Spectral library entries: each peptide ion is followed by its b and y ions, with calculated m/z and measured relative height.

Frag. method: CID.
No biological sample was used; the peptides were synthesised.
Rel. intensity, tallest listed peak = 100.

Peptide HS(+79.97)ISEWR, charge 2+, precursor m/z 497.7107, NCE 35
175.119 7 y1
305.065 10 b2
345.682 1 y5++
361.198 100 y2
410.655 1 b6++
418.149 5 b3
429.181 1 y6++
490.241 5 y3
577.273 21 y4
634.223 29 b5
690.357 22 y5
820.303 4 b6
857.355 17 y6

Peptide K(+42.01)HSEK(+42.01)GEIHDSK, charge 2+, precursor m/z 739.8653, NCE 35
234.145 21 y2
308.172 81 b2
349.172 13 y3
395.204 6 b3
478.246 1 y8++
486.231 36 y4
524.246 18 b4
542.767 3 y9++
565.783 15 b9++
586.283 1 y10++
599.315 28 y5
623.297 78 b10++
654.813 16 y11++
666.813 49 b11++
694.352 25 b5
728.357 7 y6
751.373 4 b6
785.379 29 y7
880.416 36 b7
955.484 27 y8
993.500 45 b8
1084.527 22 y9
1130.559 31 b9
1171.559 100 y10
1245.586 57 b10
1308.618 2 y11
1332.618 3 b11

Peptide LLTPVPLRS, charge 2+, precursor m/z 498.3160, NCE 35
227.175 28 b2
286.182 2 y5++
328.223 56 b3
334.708 9 y6++
385.232 83 y7++
425.276 1 b4
441.774 2 y8++
445.795 12 b8++
472.288 19 y4
524.344 7 b5
571.356 3 y5
668.409 100 y6
769.457 44 y7

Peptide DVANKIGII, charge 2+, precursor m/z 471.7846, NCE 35
215.103 38 b2
245.186 3 y2
286.140 9 b3
302.207 5 y3
349.695 2 b7++
364.737 9 y7++
400.183 7 b4
406.237 10 b8++
414.271 2 y8++
415.292 14 y4
528.278 3 b5
543.386 8 y5
641.362 11 b6
657.429 24 y6
698.383 4 b7
728.466 100 y7
811.467 17 b8